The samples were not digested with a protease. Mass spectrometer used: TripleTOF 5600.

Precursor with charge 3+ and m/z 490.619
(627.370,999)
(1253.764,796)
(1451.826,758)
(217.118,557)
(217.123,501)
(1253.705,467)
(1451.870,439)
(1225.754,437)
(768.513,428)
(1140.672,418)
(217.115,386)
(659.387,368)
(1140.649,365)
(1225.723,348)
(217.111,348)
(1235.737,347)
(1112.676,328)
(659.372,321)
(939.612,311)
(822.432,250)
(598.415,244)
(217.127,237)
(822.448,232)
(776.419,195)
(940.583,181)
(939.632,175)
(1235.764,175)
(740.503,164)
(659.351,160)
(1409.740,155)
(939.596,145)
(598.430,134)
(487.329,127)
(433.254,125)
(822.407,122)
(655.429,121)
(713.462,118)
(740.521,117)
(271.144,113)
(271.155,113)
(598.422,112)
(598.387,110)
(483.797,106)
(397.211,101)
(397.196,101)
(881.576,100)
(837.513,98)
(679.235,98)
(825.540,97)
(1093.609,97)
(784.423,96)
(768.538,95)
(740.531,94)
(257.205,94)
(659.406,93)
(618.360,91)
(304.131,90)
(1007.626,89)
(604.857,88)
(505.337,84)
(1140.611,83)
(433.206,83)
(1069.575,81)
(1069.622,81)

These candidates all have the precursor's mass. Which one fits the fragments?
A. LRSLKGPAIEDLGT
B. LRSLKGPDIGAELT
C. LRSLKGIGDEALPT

Option: C; peptide: LRSLKGIGDEALPT. Ion types: b and y; matched: 2 for A, 2 for B and 10 for C.

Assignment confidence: almost certain
Peak annotations: 217.12 = y2 | 598.42 = b5 | 618.36 = b12-18^2 | 627.37 = b12^2 | 655.43 = b6 | 740.52 = a7 | 768.51 = b7 | 825.54 = b8 | 940.58 = b9 | 1069.62 = b10 | 1140.65 = b11 | 1225.72 = a12 | 1235.74 = b12-18 | 1253.71 = b12